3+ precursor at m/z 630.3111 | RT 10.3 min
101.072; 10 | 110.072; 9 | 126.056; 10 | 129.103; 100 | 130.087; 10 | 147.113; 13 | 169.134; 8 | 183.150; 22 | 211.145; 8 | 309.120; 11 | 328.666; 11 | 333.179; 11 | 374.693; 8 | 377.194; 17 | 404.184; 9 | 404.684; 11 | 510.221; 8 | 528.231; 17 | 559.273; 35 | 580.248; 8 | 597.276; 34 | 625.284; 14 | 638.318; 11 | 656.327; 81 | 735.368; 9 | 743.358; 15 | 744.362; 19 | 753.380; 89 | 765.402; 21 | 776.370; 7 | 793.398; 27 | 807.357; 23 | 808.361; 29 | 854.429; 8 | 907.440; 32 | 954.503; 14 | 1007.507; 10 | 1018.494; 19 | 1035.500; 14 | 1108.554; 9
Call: (-17.03)-QGANSRPVNQTPPPEGEK (99%)
PTMs: cyclisation to pyroglutamate on the N-terminus; Monoisotopic mass: 1887.9075 Da; Precursor error: +2.1 ppm; Share of listed intensity explained: 69%; Organism: Homo sapiens; Measured neutral mass: 1887.911 Da
Peak identities: 147.113 = y1 | 333.179 = y3 | 559.273 = y5 | 656.327 = y6 | 328.666 = y6^2+ | 753.380 = y7 | 377.194 = y7^2+ | 854.429 = y8 | 597.276 = b6 | 793.398 = b8 | 907.440 = b9 | 1035.500 = b10 | 129.103 = y1-H2O | 130.087 = y1-NH3 | 638.318 = y6-H2O | 735.368 = y7-H2O | 580.248 = b6-NH3 | 776.370 = b8-NH3 | 765.402 = a8 | 1007.507 = a10 | 510.221 = internal-PPEGE | 101.072 = imm(Q)

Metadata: The sample was obtained from Homo sapiens. Recorded for this sample: strain: SW480; material: cells; health: colon carcinoma; treatment: KP1339; extract: cytoplasmic fraction; method: Q Exactive shotgun proteomics. The digest was prepared with trypsin. Tandem mass spectra were obtained by HCD.